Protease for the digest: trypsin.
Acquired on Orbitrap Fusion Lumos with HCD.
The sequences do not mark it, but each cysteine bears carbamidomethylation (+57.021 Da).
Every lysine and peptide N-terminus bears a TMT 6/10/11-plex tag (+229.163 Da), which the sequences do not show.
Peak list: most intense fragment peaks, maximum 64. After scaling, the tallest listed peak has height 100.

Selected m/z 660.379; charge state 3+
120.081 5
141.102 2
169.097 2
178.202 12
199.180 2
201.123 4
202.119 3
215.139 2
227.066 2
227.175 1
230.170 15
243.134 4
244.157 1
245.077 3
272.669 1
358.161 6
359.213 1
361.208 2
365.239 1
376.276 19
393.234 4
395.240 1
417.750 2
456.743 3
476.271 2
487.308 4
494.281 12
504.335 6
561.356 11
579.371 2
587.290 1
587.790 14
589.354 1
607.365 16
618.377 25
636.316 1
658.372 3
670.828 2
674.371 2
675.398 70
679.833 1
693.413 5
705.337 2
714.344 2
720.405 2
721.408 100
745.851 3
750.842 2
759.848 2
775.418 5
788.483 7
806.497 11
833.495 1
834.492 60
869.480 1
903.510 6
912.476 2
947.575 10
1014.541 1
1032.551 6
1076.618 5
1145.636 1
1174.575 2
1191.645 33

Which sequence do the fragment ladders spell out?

Given a precursor m/z of 660.379 and a charge of 3+, the neutral mass equals 1978.115 Da.

y series, read from the C-terminus, beginning at water plus a proton (19.018):
y1 376.276: +357.258 = K(+229.16)
y2 504.335: +128.059 = Q
y3 561.356: +57.021 = G
y4 618.377: +57.021 = G
y5 675.398: +57.021 = G
y6 788.483: +113.085 = L/I
y7 903.510: +115.027 = D
y8 1032.551: +129.041 = E
y9 1145.636: +113.085 = L/I
From the end of the y ladder to the whole peptide (MH+): 833.49 = a gap that this step does not resolve

b ladder, read from the N-terminal end, beginning with a proton (1.007):
b1 393.234: +392.227 = Y with the terminal +229.16
b2 494.281: +101.047 = T
b3 607.365: +113.084 = L/I
b4 721.408: +114.043 = N
b5 834.492: +113.084 = L/I
b6 947.575: +113.083 = L/I
b7 1076.618: +129.043 = E
b8 1191.645: +115.027 = D

Peptide: YTLNILEDIGGGQK | calculated mass: 1978.114 Da. Caveat: nothing in these steps tells L from I.

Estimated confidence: 99%
Peak annotations: 199.180 internal IL-CO; 215.139 internal TL; 227.066 internal ED-H2O; 227.175 internal IL; 230.170 intact tag; 243.134 internal LE; 244.157 y2-NH3^2; 245.077 internal ED; 272.669 y3-NH3^2; 358.161 internal LED; 365.239 a1; 376.276 y1; 393.234 b1; 476.271 b2-H2O; 487.308 y2-NH3; 494.281 b2; 504.335 y2; 561.356 y3; 579.371 a3; 589.354 b3-H2O; 607.365 b3; 618.377 y4; 658.372 y5-NH3; 675.398 y5; 693.413 a4; 721.408 b4; 788.483 y6; 806.497 a5; 834.492 b5; 903.510 y7; 947.575 b6; 1014.541 y8-H2O; 1032.551 y8; 1076.618 b7; 1145.636 y9; 1191.645 b8